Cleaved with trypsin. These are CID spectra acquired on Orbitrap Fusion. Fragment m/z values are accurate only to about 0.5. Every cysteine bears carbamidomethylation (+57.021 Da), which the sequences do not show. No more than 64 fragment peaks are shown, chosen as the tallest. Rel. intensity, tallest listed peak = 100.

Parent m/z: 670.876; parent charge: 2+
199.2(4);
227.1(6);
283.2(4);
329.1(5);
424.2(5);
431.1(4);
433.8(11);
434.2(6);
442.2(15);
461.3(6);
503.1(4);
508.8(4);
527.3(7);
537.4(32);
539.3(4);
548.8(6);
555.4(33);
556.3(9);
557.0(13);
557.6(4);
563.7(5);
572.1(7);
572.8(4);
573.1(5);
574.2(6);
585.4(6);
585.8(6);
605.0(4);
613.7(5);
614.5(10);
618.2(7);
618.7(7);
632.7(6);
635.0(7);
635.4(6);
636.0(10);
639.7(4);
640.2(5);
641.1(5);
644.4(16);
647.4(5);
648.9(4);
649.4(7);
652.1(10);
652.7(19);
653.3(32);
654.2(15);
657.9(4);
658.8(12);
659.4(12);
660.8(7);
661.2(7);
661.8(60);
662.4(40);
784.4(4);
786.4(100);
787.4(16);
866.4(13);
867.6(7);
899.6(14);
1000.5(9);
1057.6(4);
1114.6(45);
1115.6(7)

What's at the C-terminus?
Lysine, written K.

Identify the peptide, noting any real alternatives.
IIGGTIPDINAEK - 99%

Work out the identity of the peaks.
786.4 (y_7) | 661.8 (parent-18^2) | 1114.6 (y_11) | 555.4 (b_6) | 537.4 (b_6-18) | 787.4 (y_7 isotope) | 442.2 (b_5) | 899.6 (y_8) | 614.5 (y_12^2) | 556.3 (b_6 isotope) | 1000.5 (y_9) | 1115.6 (y_11 isotope) | 227.1 (b_2) | 461.3 (y_4) | 424.2 (b_5-18) | 329.1 (y_3-18) | 1057.6 (y_10) | 199.2 (a_2)

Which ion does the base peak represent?
Peak at m/z 786.4, assigned y_7: the last 7 residues (PDINAEK), charge 1+.

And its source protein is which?
Probable methyltransferase PMT18 (At1g33170, Q9C884), residues 451 to 463; number of other genes with the same peptide: 2.

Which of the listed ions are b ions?
b2, b5 and b6.